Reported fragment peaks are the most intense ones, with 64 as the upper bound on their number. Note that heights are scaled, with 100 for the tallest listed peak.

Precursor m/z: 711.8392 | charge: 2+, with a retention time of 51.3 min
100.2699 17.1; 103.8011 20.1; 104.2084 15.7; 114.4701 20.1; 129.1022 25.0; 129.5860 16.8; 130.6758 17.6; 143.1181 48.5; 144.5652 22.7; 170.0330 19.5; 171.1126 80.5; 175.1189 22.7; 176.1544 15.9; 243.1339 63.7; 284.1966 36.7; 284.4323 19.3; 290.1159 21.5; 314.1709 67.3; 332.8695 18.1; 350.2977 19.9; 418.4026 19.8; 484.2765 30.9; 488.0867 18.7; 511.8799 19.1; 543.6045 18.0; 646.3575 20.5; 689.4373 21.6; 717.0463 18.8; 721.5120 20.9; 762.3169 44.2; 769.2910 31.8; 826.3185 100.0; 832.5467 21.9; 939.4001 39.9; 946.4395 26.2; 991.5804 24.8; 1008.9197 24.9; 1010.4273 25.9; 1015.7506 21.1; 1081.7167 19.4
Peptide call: AVLEALGSC[Carbamidomethyl]M[Oxidation]NNK
Confidence: 99%
PTMs: carbamidomethylation on C9 and oxidation on M10 | Chemical formula: C57H99N17O21S2 | Calculated monoisotopic mass: 1421.6643 Da | Precursor mass error: -0.3 ppm | Bonds covered: 5 of 12 | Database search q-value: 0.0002 | Stretches of unproven order: A1-V2, E4-A5, S8-K13
Peak identities: y1-H2O+ = 129.1022 | a2+ = 143.1181 | b2+ = 171.1126 | b3+ = 284.1966 | int. LEA = 314.1709 | b5+ = 484.2765 | y7-CH4SO+ = 762.3169 | y6+ = 769.2910 | y7+ = 826.3185 | y8+ = 939.4001 | y9-CH4SO+ = 946.4395

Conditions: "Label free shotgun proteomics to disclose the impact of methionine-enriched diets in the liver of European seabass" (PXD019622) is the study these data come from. The origin of the sample is Dicentrarchus labrax. Proteolysis was carried out with trypsin. The measurements were made on Q Exactive.